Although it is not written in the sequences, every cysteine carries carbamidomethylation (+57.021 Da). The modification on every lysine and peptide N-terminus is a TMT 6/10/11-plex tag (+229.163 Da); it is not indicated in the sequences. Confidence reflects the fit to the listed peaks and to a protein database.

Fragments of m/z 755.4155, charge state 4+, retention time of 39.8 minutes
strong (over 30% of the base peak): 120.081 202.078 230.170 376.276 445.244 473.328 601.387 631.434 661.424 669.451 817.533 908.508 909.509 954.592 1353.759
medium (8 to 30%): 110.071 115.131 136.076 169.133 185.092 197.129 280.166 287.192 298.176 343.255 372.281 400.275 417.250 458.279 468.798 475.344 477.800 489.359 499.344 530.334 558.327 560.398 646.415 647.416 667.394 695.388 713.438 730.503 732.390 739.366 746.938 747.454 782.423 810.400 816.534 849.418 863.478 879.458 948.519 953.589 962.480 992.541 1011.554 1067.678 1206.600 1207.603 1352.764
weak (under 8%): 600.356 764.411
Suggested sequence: VM[+15.9949]AAGGFISVNTSGNTLDANAIPVPK, about even
Assignments: y1 (376.276); y2 (473.328); y4 (669.451); b6 (732.390); b7 (879.458); b8 (992.541); F immonium (120.081); tag ion (230.170)

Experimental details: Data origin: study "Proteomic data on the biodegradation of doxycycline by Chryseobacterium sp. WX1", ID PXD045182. The sample material stems from Chryseobacterium sp. P567. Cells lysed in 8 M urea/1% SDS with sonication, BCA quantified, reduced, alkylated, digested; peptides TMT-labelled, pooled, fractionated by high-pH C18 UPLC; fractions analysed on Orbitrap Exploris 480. Recorded for this sample: strain: WX1; material: cells; time: 24 h; medium: doxycycline degradation medium. Digestion was done with trypsin. These are HCD spectra acquired on Orbitrap Exploris 480.